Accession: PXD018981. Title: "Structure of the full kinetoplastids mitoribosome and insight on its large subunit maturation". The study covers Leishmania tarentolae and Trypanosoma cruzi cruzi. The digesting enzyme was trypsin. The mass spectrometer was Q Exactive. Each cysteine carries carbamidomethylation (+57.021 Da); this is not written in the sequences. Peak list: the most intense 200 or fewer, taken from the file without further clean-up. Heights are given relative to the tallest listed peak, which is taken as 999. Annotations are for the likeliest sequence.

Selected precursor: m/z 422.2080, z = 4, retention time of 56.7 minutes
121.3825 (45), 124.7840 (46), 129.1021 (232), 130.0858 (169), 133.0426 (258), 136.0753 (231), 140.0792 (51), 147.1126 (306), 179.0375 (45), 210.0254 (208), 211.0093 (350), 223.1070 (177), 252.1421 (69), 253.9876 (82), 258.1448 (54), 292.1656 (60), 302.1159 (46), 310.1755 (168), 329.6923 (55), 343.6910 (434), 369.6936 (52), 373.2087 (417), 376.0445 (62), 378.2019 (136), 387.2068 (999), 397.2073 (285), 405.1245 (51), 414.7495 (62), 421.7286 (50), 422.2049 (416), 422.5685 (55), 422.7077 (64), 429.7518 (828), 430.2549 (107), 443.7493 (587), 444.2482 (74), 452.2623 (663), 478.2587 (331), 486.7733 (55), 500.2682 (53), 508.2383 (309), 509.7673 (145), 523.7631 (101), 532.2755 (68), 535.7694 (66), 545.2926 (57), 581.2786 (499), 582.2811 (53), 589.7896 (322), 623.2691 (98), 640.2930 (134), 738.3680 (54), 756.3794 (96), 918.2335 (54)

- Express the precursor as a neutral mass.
  The value is 1684.803 Da, the product of (m/z − 1.00728) and 4.

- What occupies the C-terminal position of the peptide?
  That is lysine (K).

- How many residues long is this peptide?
  The peptide has 13 residues.

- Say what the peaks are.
  147.1126 y1 +K
310.1755 y2 +Y
397.2073 y3 +S
640.2930 y5 +DQ
343.6910 b5 2+
387.2068 b6 2+ +S
443.7493 b7 2+ +L
523.7631 b8 2+ +C
581.2786 b9 2+ +D
129.1021 y1-H2O
130.0858 y1-NH3
292.1656 y2-H2O
508.2383 y4-NH3
623.2691 y5-NH3
756.3794 b6-NH3
378.2019 b6-H2O 2+
422.2049 precursor 4+
444.2482 internal-RRM
133.0426 imm(C(cam))
136.0753 imm(Y)

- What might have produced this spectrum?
  #1 IRRMESLCDQSYK - near certain

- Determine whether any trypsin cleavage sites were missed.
  2, C-terminal to R2 and R3.

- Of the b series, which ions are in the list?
  b5, b6, b7, b8 and b9.

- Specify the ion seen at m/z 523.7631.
  m/z 523.7631 is b8 2+: the first 8 residues (IRRMESLC), charge 2+.

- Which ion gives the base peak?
  The ion b6 2+ accounts for m/z 387.2068: the first 6 residues (IRRMES), charge 2+.